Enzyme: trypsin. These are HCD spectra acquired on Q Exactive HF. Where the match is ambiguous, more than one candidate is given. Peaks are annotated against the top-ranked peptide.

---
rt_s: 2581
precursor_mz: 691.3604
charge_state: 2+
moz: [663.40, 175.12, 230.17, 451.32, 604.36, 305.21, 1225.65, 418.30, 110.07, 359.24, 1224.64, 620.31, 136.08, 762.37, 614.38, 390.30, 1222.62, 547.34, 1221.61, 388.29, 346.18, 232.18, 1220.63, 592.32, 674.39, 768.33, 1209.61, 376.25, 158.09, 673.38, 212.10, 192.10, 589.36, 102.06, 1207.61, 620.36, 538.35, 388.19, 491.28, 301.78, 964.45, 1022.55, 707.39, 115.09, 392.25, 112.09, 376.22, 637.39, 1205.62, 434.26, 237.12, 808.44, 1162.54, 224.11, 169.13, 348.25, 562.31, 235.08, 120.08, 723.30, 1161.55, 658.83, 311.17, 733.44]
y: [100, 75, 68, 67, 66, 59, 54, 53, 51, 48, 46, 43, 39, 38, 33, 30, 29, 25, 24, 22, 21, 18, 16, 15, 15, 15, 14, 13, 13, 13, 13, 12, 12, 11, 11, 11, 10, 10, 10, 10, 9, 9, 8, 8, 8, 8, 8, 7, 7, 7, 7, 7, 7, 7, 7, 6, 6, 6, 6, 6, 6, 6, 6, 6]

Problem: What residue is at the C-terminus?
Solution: Arginine, written R.

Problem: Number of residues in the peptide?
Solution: Residues: 10.

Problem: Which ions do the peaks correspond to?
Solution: E immonium 102.06 | R-NH3 immonium 112.09 | y1-NH3 158.09 | y1 175.12 | cleaved tag 305.21 | y3 346.18 | a1 390.30 | b1 418.30 | b3 620.36 | b4 733.44 | y7 762.37 | b9 1207.61

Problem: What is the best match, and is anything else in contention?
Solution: [+304.2071]-LSDLSSEGNR
Certainty: 90%

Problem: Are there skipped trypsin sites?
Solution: The peptide contains none.

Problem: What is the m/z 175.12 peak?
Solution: m/z 175.12: y1, the last residue (R), charge 1+.

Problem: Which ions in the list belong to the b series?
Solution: b1, b3, b4 and b9.